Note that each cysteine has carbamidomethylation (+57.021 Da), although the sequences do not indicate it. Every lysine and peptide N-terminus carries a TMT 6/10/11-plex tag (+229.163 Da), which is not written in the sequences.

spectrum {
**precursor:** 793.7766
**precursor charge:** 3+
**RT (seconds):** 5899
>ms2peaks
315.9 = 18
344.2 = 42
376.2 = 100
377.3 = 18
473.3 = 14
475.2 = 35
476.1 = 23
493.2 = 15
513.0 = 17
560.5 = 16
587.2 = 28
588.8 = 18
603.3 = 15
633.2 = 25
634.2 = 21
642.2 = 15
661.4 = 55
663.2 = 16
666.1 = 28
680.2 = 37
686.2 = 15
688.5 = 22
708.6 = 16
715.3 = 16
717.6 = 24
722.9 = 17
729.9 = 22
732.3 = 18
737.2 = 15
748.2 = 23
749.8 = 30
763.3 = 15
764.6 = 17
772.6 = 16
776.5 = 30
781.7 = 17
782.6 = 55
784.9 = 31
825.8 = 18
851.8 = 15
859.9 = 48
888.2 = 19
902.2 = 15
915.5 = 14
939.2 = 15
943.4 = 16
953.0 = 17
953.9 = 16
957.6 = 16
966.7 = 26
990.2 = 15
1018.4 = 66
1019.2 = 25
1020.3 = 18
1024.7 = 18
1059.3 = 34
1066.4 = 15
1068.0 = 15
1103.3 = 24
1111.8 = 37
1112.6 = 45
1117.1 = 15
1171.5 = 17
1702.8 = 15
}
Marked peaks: 376.2 is y1, 475.2 is y2, 661.4 is y4, 1171.5 is y8, 1702.8 is y13, 851.8 is y13++, 1018.4 is y16++, 344.2 is b1, 513.0 is b7++, 680.2 is b10++, 729.9 is b11++, 859.9 is b13++, 953.0 is b15++, 377.3 is y1 isotope
Possible peptides:
  NPHVALYALEVMESVVK with a sodium ion in place of a proton (+21.982 Da) (unlocalised) | 90%
Observed mass: 2378.308 Da

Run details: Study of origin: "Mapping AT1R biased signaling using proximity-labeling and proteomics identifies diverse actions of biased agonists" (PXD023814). Sampled organism(s): Homo sapiens. Recorded for this sample: material: cells (streptavidin-enriched proximity-labeled proteins); genotype: doxycycline-inducible AT1R-APEX overexpression; extract: biotin-streptavidin enrichment; method: TMT multiplexed labeling, Orbitrap. The protein sample was treated with trypsin for digestion. Fragmentation type: CID. Fragment tolerance: 0.5 m/z.